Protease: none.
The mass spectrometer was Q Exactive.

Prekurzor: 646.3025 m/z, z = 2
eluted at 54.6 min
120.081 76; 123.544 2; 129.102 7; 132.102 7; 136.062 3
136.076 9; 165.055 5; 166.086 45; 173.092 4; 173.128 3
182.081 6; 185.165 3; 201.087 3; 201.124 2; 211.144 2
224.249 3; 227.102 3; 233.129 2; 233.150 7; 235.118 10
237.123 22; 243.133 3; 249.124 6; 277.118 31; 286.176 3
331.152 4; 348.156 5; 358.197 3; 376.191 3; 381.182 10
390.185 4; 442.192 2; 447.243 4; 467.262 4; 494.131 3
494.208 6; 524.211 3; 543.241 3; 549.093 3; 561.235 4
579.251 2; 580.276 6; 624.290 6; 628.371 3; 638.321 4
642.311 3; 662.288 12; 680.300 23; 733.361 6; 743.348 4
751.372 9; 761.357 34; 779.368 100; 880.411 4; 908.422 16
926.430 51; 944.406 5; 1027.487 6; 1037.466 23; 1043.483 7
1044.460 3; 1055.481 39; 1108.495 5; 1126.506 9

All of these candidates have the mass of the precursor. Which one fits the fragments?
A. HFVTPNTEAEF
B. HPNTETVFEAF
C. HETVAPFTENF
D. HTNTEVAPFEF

Option B: HPNTETVFEAF. Matched b and y ions: 3 for A, 10 for B, 2 for C and 3 for D.

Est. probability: 99%
Fragment matches:
m/z 120.081: immonium F
m/z 166.086: y1
m/z 173.092: internal EA-CO
m/z 173.128: internal TV-CO
m/z 201.087: internal EA
m/z 201.124: internal TV
m/z 235.118: b2
m/z 237.123: y2
m/z 249.124: internal FE-CO
m/z 277.118: internal FE
m/z 331.152: b3-H2O
m/z 348.156: y3-H2O
m/z 381.182: b7-H2O++
m/z 390.185: b7++
m/z 442.192: internal PNTE
m/z 543.241: internal PNTET
m/z 561.235: b5-H2O
m/z 579.251: b5
m/z 642.311: internal PNTETV
m/z 662.288: b6-H2O
m/z 680.300: b6
m/z 751.372: a7
m/z 761.357: b7-H2O
m/z 779.368: b7
m/z 908.422: b8-H2O
m/z 926.430: b8
m/z 1027.487: a9
m/z 1037.466: b9-H2O
m/z 1055.481: b9
m/z 1108.495: b10-H2O
m/z 1126.506: b10